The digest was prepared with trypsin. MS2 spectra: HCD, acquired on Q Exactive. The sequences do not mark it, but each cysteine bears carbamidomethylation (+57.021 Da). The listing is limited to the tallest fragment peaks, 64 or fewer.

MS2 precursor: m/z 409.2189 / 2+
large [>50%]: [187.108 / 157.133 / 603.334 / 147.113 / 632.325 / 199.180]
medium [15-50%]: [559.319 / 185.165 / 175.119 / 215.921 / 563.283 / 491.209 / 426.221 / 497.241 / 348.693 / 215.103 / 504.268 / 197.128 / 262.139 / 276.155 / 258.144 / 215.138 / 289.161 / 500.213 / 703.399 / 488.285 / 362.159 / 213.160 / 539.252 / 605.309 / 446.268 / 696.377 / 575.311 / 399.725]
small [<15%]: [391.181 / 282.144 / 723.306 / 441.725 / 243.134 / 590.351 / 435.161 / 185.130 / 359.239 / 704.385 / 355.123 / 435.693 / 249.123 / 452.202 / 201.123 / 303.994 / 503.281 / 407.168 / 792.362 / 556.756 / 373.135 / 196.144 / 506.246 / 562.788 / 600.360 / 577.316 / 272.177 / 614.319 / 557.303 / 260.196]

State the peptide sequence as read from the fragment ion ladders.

The precursor is at m/z 409.2189, its charge is 2+, and its neutral mass is 816.423 Da.

y-ion series, C-terminus onward, starting at 19.018 (water plus a proton):
y1 147.113: +128.095 = K
y2 276.155: +129.042 = E
y3 391.181: +115.026 = D
y4 504.268: +113.087 = L/I
y5 603.334: +99.066 = V
From the end of the y ladder to the whole peptide (MH+): 214.10 = possibly D + V

These steps get as far as [gap 214.10]VLDEK, leaving the gaps open. Read L as L or I.

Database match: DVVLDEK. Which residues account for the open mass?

The gap of 214.10 is DV, calculated 214.095.
Whole peptide: calculated 816.423 Da, measured 816.423.

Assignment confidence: 95%
Peak annotations:
- 147.113: y1
- 187.108: a2
- 215.103: b2
- 258.144: y2-H2O
- 276.155: y2
- 391.181: y3
- 504.268: y4
- 603.334: y5